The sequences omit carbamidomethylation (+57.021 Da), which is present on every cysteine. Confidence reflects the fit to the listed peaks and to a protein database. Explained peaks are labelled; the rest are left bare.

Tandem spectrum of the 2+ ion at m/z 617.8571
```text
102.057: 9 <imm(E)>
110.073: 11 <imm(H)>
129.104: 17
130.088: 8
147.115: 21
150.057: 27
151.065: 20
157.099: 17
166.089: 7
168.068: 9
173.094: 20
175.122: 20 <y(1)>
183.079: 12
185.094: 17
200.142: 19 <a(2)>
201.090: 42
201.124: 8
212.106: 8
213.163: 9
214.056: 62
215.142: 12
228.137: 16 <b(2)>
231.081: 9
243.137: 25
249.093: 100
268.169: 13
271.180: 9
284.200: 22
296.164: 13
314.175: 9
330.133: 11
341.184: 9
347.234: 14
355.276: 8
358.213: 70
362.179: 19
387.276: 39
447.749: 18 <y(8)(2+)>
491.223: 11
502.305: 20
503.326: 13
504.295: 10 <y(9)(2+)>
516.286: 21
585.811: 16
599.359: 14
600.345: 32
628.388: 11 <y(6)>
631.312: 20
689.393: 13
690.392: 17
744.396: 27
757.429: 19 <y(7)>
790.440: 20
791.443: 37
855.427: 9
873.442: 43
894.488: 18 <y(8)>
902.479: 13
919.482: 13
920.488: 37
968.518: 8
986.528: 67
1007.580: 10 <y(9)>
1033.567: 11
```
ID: NILHETIAPAR
Conf.: fairly confident
Elemental formula: C54H91N17O16
Error: +13.5 ppm
Explained intensity: 12%
Stretches of unproven order: N1-I2, T6-A10
Probably co-isolated: TM[+15.9949]IELDGTPNK (2+, m/z 617.81): y(1) 147.12, b(2) 249.09, y(3) 358.21, b(3) 362.18, b(4) 491.22, y(5) 516.29, y(6) 631.31, y(7) 744.40, y(8) 873.44, y(9) 986.53

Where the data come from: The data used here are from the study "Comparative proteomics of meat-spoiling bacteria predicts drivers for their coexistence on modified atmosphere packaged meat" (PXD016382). Sample details: material: bacterial cells; medium: meat simulation medium; time: exponential growth phase. Digestion protease: trypsin. Mass spectrometer Q Exactive HF-X, fragmentation HCD.